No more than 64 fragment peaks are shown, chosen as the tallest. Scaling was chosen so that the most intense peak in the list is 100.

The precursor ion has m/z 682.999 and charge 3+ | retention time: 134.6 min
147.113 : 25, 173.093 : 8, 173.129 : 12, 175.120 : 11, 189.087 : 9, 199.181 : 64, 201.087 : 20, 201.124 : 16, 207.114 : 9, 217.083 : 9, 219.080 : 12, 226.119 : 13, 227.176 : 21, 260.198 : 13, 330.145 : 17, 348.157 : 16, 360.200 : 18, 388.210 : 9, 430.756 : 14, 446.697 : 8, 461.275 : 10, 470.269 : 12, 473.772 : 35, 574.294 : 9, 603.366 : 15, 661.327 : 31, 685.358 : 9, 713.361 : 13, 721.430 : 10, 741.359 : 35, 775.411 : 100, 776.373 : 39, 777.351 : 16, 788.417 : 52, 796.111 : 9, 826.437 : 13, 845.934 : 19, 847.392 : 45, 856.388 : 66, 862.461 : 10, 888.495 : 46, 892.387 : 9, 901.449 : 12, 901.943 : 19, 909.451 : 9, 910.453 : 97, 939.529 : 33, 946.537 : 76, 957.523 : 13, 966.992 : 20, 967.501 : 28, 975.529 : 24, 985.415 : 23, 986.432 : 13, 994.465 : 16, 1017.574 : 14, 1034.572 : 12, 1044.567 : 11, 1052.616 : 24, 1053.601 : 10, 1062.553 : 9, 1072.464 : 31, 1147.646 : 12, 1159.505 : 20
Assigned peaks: 147.113 (y1), 207.114 (a2), 260.198 (y2), 388.210 (b7^2), 603.366 (b5), 741.359 (y6), 775.411 (b7), 856.388 (y7), 888.495 (b8), 957.523 (b9-18), 975.529 (b9), 1034.572 (a10), 1062.553 (b10), 1072.464 (y9), 1159.505 (y10)
Candidates:
  SFRVLGDLSSEDGC[Carbamidomethyl]TYLK, probability 0.99
Modifications: carbamidomethylation on C14
Chemical formula: C88H139N23O31S
Monoisotopic mass: 2045.9728 Da
Share of listed intensity explained: 29%
Bond coverage: 9 of 17
Protein's organism: Mus musculus
Precursor neutral mass: 2045.975 Da
Residues the ladder does not order: S1-L5, G6-D7, G13-Y16

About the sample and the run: This one is from Mus musculus. The sample: material: primary hepatocytes; genotype: liver-specific Cluh knockout. Peptides were produced with trypsin as the protease. Fragmentation by HCD; spectra measured on Q Exactive.